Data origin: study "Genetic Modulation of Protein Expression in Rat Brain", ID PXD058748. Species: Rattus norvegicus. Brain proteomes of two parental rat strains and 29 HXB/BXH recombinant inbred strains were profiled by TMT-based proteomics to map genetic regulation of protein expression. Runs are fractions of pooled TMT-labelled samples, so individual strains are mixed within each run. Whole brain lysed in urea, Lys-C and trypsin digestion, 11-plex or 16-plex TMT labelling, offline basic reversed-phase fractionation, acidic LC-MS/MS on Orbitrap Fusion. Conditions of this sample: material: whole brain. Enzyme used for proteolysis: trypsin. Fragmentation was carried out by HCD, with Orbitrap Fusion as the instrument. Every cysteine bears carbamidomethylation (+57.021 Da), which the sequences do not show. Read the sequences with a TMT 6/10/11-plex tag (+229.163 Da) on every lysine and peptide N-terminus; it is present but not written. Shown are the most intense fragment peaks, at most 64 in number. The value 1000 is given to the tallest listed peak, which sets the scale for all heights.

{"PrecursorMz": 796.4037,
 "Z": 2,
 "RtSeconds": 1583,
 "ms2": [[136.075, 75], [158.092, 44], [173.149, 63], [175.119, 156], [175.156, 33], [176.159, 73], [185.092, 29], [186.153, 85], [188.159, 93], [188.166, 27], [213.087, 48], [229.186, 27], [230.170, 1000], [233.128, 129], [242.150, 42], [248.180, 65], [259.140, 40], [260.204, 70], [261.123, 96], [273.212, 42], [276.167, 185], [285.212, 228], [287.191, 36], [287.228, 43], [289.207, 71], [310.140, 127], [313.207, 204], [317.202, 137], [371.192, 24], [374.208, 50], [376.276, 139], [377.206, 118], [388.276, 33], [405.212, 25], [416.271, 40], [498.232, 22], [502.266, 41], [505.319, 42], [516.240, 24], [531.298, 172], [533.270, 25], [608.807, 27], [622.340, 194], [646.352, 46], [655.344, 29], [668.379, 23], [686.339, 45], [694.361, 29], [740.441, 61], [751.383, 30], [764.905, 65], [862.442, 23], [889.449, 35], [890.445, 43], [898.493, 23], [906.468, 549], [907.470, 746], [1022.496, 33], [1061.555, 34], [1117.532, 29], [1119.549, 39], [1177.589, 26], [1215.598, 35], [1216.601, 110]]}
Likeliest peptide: M(+15.99)PPDPYLQETR
Probability: 99%
PTMs: oxidation on M1 | Molecular formula: C67[13C]4H111N16[15N]O22S | Calculated mass: 1590.7915 Da | Precursor error: +0.9 ppm | Explained intensity: 45% | Cleavages seen: 7 of 10 | Source protein: Proline-rich transmembrane protein 1 (Prrt1, Q6MG82) | Residues: 107-117 | Taxon: Rattus norvegicus | Observed mass: 1590.793 Da
Peak annotations: imm Y 136.075, y1-NH3 158.092, y1 175.119, whole tag 230.170, y2-NH3 259.140, y2 276.167, int PPD 310.140, int LQE 371.192, int PYL 374.208, b1 377.206, y3 405.212, int PYLQ 502.266, y4-NH3 516.240, y4 533.270, b4-CH4SO 622.340, y5 646.352, b4 686.339, y7-NH3 889.449, y7 906.468, y10 1215.598
Likely co-fragmented peptide: SVDYGATYEK/2 at m/z 795.93, with y1 376.276, b2 416.271, y2 505.319, b3 531.298, y3 668.379, b4 694.361, b5 751.383